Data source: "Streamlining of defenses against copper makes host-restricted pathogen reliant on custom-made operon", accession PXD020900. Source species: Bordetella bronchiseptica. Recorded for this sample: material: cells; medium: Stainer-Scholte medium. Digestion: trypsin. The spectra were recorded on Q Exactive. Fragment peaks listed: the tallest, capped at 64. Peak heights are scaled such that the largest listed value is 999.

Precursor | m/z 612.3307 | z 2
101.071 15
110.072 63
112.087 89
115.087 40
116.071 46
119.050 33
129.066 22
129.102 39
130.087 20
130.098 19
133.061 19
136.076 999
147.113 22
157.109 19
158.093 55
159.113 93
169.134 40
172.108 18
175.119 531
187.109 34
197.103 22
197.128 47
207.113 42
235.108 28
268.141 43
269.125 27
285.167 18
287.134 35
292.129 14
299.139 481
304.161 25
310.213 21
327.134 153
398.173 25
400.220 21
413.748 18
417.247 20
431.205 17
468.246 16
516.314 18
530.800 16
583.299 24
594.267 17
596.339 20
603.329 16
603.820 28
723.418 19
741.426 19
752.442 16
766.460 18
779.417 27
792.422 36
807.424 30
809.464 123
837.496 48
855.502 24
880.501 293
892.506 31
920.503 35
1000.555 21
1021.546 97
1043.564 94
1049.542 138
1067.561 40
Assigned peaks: 175.119 y_1 +R, 304.161 y_2 +E, 417.247 y_3 +I, 516.314 y_4 +V, 413.748 y_7++ +GRP, 530.800 y_9++ +YA, 327.134 b_2 +YY, 398.173 b_3 +A, 807.424 b_7, 920.503 b_8 +I, 1049.542 b_9 +E, 157.109 y_1-H2O, 158.093 y_1-NH3, 287.134 y_2-NH3, 400.220 y_3-NH3, 596.339 y_5-NH3, 752.442 y_6-NH3, 809.464 y_7-NH3, 880.501 y_8-NH3, 1043.564 y_9-NH3, 594.267 b_5-NH3, 299.139 a_2, 779.417 a_7, 892.506 a_8, 1021.546 a_9, 603.329 prec-H2O++, 603.820 prec-NH3++, 101.071 internal AG-CO, 129.066 internal AG, 169.134 internal PV-CO, 197.128 internal PV, 207.113 internal YA-CO, 235.108 internal YA, 285.167 internal AGR, 292.129 internal YAG, 310.213 internal PVI, 112.087 imm R-NH3, 136.076 imm Y
Top hit: YYAGRPVIER, probability 99%
PTMs: none; Formula: C56H86N16O15; Calculated monoisotopic mass: 1222.6459 Da; Error: +0.8 ppm; Share of listed intensity explained: 82%; From protein: Small ribosomal subunit protein uS8 (rpsH, Q7WRA9); Residues: 66-75; Protein's organism: Bordetella bronchiseptica; Stretches of unproven order: G4-P6